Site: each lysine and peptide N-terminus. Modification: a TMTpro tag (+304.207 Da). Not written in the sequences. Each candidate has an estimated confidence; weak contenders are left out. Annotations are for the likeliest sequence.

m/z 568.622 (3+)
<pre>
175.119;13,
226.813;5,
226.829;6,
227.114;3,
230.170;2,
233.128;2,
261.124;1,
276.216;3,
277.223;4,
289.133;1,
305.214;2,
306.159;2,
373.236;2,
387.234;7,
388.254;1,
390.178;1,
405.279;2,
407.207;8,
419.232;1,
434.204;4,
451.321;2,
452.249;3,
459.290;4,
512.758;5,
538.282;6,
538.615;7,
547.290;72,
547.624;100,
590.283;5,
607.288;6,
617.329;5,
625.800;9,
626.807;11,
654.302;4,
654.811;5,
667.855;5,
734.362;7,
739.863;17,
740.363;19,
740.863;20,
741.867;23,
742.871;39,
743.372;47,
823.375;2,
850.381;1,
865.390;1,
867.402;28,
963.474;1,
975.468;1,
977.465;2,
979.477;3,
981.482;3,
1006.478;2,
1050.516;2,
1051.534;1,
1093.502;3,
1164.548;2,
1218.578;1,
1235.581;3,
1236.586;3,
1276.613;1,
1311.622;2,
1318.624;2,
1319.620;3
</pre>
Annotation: 175.119 y1+ +R; 306.159 y2+ +M; 407.207 y3+ +T; 607.288 y5+ +AE; 867.402 y7+ +PY; 434.204 y7++; 626.807 y11++; 452.249 b1+ +M(+15.99); 419.232 b5++; 289.133 y2-NH3+; 390.178 y3-NH3+; 850.381 y7-NH3+; 1006.478 y8-NH3+; 1093.502 y9-NH3+; 1164.548 y10-NH3+; 1235.581 y11-NH3+; 459.290 b2-CH4SO+; 547.290 precursor-CH4SO+++; 305.214 tag ion; 547.624 precursor-CH4SO+++ isotope; 1236.586 y11-NH3+ isotope
Call: M(+15.99)AASRPYAETMR
Confidence: 99%
Molecular formula: C65[13C]7H119N19[15N]2O22S2
Monoisotopic mass: 1702.8456 Da
Share of listed intensity explained: 49%
Stretches of unproven order: A2-R5, P6-Y7, A8-E9

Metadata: Protease for the digest: trypsin. The spectra were recorded on Orbitrap Fusion Lumos.